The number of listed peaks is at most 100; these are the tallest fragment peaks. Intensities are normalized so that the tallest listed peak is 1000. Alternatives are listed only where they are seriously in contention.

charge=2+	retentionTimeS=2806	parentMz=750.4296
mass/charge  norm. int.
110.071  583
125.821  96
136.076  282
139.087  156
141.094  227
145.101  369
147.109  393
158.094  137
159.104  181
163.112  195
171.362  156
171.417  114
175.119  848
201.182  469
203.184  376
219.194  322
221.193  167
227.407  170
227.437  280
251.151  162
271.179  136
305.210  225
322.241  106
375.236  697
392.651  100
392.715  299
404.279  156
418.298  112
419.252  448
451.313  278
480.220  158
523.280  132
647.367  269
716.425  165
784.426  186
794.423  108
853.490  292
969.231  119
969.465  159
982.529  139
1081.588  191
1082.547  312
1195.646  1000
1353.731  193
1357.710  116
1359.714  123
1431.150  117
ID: (+304.21)-NVEHILDSLR
Probability: 99%
Alternative assignments: none
Chemical formula: C58[13C]7H110N19[15N]O20; Error: +2.4 ppm; Bond coverage: 6 of 9; Precursor neutral mass: 1498.845 Da
Ions assigned: 175.119 y1 | 375.236 y3 | 716.425 y6 | 853.490 y7 | 982.529 y8 | 1081.588 y9 | 419.252 b1 | 647.367 b3 | 784.426 b4 | 158.094 y1-NH3 | 271.179 y2-NH3 | 251.151 internal HI | 110.071 H immonium | 305.210 tag ion

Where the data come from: Species sampled: Capra hircus. Conditions of this sample: strain: Anhui white goat; material: ovary; itraq mix: prepubertal and pubertal ovaries. Cleaved with trypsin. Source instrument: Q Exactive HF.